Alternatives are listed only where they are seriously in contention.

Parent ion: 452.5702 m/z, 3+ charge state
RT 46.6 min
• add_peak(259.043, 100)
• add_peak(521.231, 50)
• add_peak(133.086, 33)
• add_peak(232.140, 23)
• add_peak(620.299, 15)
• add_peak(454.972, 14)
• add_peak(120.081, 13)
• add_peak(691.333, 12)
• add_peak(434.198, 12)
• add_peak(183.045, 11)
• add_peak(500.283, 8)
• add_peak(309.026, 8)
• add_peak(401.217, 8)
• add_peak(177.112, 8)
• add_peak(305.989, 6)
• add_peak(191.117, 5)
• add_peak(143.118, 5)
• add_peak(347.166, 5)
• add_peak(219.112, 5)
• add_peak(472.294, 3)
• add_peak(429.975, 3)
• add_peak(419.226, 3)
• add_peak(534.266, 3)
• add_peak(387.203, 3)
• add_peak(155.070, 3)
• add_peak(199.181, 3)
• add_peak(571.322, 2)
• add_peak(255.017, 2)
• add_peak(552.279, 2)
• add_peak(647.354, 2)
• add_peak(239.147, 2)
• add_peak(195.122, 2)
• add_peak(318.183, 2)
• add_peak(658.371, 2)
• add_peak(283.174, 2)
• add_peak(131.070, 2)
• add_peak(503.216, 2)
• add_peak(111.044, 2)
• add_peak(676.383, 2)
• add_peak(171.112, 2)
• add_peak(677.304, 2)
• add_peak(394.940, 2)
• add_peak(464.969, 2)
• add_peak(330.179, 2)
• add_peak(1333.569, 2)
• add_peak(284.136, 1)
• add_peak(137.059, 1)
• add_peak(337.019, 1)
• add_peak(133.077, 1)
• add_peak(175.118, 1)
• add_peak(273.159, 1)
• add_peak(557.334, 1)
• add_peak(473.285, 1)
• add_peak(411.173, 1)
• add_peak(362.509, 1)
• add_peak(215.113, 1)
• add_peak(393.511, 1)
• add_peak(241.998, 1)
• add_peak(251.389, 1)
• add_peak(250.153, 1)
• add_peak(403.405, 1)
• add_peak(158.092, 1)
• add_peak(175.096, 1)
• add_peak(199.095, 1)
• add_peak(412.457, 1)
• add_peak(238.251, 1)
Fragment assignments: 175.118 = y1+ +R, 232.140 = y2+ +G, 347.166 = y3+ +D, 434.198 = y4+ +S, 521.231 = y5+ +S, 620.299 = y6+ +V, 691.333 = y7+ +A, 219.112 = b2+ +FA, 318.183 = b3+ +V, 552.279 = b5+ +FS, 158.092 = y1-NH3+, 215.113 = y2-NH3+, 503.216 = y5-H2O+, 534.266 = b5-H2O+, 647.354 = b6-H2O+, 191.117 = a2+, 419.226 = int FSIA, 120.081 = immonium F
Candidates, best first:
* FAVFSIAVSSDGR	0.99
Formula: C61H94N16O19; Calculated monoisotopic mass: 1354.6881 Da; Mass error: +0.5 ppm; Backbone bonds with an ion: 10 of 12; Stretches of unproven order: F1-A2, F4-S5

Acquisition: Biological source: Homo sapiens. The protease used was trypsin. Fragmentation technique: HCD.